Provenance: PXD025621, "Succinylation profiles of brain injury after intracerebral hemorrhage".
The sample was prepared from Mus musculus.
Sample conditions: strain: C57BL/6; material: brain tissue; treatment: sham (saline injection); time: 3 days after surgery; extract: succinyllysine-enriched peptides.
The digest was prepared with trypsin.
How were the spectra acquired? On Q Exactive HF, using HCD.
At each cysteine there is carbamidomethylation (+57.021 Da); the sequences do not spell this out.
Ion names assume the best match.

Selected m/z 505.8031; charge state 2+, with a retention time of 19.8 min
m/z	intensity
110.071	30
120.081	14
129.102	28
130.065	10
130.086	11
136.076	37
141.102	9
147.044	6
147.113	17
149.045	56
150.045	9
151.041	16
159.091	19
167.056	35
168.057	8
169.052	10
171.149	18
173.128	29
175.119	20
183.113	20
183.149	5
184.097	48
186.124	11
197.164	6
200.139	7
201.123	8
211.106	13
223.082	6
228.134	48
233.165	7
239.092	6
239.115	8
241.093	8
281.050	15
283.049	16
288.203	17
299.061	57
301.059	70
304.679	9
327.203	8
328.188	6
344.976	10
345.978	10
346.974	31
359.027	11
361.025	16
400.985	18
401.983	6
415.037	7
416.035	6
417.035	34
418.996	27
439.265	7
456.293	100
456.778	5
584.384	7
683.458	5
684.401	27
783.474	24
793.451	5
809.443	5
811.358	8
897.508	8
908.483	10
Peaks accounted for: 175.119: y1, 456.293: y4, 684.401: y5, 783.474: y6, 897.508: y7, 228.134: b2, 327.203: b3, 439.265: y4-NH3, 211.106: b2-NH3, 200.139: a2
Peptide call: LNVK(succ)PLAR
Confidence: near certain
Modified residues: succinylation on K4
Monoisotopic mass: 1009.5920 Da
Neutral mass: 1009.592 Da
Stretches of unproven order: P5-A7